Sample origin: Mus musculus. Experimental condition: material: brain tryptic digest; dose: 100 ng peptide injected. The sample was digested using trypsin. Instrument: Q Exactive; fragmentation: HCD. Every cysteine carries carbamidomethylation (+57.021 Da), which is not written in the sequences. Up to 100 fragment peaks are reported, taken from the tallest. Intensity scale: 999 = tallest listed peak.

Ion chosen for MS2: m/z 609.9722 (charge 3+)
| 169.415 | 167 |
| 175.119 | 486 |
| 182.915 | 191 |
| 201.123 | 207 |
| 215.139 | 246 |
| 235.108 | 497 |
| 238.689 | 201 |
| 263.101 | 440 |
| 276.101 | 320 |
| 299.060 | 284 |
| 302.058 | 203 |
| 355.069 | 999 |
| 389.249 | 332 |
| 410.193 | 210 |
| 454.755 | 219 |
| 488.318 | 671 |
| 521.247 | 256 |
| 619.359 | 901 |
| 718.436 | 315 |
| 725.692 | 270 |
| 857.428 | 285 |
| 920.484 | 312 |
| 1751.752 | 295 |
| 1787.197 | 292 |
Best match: SGMISGLDFSDVMVTIR
Conf.: strong
Mods: none | Precursor mass error: +2.2 ppm | Matched intensity: 35% | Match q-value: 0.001 | Protein match: Electrogenic aspartate/glutamate antiporter SLC25A12, mitochondrial (Slc25a12, Q8BH59) | Location: 174-190 | Order not fixed by the main ion series: S1-M3, I4-F9, S10-V12, T15-I16
Ions assigned: 619.359 is y5, 488.318 is y4, 175.119 is y1, 389.249 is y3, 276.101 is b3, 920.484 is y8